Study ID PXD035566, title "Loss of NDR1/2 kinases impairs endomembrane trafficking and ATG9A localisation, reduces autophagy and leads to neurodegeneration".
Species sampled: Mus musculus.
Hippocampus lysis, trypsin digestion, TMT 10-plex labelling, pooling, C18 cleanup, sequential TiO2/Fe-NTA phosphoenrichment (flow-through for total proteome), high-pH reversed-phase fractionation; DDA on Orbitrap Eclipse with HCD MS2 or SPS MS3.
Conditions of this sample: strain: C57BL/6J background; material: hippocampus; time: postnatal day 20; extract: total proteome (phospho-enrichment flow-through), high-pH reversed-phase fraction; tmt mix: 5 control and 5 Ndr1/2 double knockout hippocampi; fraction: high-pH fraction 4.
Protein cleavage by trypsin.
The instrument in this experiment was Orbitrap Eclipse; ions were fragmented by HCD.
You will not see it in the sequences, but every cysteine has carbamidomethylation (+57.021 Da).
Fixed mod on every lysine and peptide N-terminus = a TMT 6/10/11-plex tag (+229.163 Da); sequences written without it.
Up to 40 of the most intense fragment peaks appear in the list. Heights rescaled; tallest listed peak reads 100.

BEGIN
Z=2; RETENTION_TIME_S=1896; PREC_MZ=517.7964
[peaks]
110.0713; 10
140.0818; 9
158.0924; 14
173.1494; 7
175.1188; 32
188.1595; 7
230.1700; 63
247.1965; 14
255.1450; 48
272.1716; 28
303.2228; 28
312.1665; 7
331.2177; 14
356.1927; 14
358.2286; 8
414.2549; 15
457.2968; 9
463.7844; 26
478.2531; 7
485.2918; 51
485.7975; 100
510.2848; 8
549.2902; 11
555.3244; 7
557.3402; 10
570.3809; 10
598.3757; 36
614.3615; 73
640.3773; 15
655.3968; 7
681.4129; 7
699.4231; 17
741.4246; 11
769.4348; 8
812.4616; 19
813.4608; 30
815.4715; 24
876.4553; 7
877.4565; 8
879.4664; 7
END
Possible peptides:
- TM[Oxidation]AITPR	99%
Modifications: oxidation on M2 | Chemical formula: C41[13C]4H80N11[15N]O13S | Explained intensity: 61% | Backbone bonds with an ion: 5 of 6 | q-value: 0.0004 | Protein: Cytoplasmic dynein 1 heavy chain 1 (Dync1h1, Q9JHU4) | Protein positions: 3166-3172 | Taxon: Mus musculus | Neutral mass: 1033.578 Da | Order taken from the database: I4-T5
Fragment assignments:
158.09: y(1)-NH3
175.12: y(1)
230.17: intact tag
255.15: y(2)-NH3
272.17: y(2)
303.22: a(1)
331.22: b(1)
356.19: y(3)-NH3
414.25: b(2)-CH4SO
478.25: b(2)
485.29: b(3)-CH4SO
485.80: precursor-CH4SO^2
549.29: b(3)
557.34: y(5)
598.38: b(4)-CH4SO
640.38: y(6)-CH4SO
699.42: b(5)-CH4SO